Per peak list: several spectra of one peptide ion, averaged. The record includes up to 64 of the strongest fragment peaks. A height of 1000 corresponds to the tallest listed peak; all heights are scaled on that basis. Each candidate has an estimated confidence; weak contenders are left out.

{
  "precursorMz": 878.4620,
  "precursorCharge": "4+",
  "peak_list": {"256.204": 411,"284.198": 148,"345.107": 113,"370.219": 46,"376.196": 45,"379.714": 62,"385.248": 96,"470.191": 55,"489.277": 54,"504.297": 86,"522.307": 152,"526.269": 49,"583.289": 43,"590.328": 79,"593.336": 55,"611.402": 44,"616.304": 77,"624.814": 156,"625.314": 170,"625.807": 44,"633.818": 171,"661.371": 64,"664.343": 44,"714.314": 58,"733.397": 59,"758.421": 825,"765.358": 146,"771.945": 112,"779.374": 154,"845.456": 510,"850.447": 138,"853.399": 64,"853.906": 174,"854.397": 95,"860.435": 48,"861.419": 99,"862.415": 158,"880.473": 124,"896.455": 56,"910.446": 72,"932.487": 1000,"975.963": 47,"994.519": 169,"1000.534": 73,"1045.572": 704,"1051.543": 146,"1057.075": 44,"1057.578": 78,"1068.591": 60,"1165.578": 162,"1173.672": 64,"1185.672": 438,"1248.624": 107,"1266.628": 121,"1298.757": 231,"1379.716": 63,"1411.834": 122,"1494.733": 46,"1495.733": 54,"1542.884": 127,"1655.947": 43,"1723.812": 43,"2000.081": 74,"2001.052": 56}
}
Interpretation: AKIITHPNFN[+0.9840]GN[+0.9840]TLDNDIMLIKLSSPATLNSR (confidence 0.35); alternatively AKIITHPN[+0.9840]FN[+0.9840]GNTLDNDIMLIKLSSPATLNSR (confidence 0.30); alternatively AKIITHPNFN[+0.9840]GNTLDN[+0.9840]DIMLIKLSSPATLNSR (confidence 0.15); alternatively AKIITHPN[+0.9840]FNGN[+0.9840]TLDNDIMLIKLSSPATLNSR (confidence 0.05)
The fragments leave the site open.
Assigned peaks for the leading candidate: y3 (376.196), y4 (489.277), y5 (590.328), y6 (661.371), y7 (758.421), y7++ (379.714), y8 (845.456), y9 (932.487), y10 (1045.572), y11 (1173.672), y18++ (994.519), internal DND (345.107)

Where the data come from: The sample comes from Escherichia coli. Fragmentation used: HCD.